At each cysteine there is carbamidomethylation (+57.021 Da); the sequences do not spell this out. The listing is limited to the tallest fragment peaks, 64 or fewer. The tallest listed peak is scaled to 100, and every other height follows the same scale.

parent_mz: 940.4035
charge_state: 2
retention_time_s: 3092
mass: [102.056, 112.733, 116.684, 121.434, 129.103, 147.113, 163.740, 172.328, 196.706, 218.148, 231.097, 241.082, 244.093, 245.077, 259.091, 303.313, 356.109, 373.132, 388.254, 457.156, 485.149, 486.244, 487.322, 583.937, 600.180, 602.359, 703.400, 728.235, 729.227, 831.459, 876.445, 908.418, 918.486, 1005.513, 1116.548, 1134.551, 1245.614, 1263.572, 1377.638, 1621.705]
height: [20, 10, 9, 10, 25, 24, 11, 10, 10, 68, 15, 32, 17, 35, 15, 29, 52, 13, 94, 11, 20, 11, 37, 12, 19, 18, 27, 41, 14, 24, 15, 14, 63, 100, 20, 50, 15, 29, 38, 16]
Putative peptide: EEDENEESSQTDVGIAK
P(correct): 0.99
Theoretical neutral mass: 1878.7967 Da | Precursor error: -2.2 ppm | Cleavages seen: 12 of 16 | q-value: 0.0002 | Order not fixed by the main ion series: D3-E4, N5-E6, G14-I15
Labelled peaks: a1 at 102.056 | y1-H2O at 129.103 | y1 at 147.113 | y2 at 218.148 | a2 at 231.097 | b2-H2O at 241.082 | internal EN at 244.093 | internal ED at 245.077 | b2 at 259.091 | b3-H2O at 356.109 | internal ENE at 373.132 | y4 at 388.254 | b4-H2O at 485.149 | y5 at 487.322 | b5-NH3 at 600.180 | y6 at 602.359 | y7 at 703.400 | b6-H2O at 728.235 | b6-NH3 at 729.227 | y8 at 831.459 | y9 at 918.486 | y10 at 1005.513 | y11-H2O at 1116.548 | y11 at 1134.551 | y12-H2O at 1245.614 | y13 at 1377.638 | y15 at 1621.705

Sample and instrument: The protease here was trypsin. Fragmented by HCD.